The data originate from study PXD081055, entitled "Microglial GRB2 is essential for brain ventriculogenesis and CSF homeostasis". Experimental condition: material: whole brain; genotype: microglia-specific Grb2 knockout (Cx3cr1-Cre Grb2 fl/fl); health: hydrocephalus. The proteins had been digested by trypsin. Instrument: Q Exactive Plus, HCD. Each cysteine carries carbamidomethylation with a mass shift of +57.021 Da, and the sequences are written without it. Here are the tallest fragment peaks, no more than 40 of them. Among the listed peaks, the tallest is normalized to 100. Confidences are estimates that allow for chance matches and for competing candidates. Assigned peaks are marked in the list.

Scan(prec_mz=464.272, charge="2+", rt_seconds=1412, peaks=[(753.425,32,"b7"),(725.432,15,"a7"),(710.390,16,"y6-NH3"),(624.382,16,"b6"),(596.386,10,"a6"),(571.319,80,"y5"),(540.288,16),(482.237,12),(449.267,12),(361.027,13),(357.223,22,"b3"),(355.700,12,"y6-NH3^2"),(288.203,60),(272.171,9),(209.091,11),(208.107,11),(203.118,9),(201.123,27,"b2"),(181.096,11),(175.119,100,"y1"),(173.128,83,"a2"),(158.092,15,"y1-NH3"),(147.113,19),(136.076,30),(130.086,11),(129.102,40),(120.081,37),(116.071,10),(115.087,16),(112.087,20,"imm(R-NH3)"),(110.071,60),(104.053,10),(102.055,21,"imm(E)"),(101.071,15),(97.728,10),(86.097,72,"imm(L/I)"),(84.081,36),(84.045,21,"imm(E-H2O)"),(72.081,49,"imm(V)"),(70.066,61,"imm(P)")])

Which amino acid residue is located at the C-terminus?
Arginine (R)

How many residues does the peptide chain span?
Residue count: 8.

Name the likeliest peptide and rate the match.
SLRPAVER
Match probability: 98%

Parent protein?
Microtubule-actin cross-linking factor 1, isoforms 1/2/3/4 (Macf1, Q9QXZ0), residues 418 to 425.

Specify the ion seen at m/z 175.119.
The peak at m/z 175.119 is assigned to y1, which represents the last residue (R), charge 1+.

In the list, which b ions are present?
b2, b3, b6 and b7.

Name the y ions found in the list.
y1 and y5.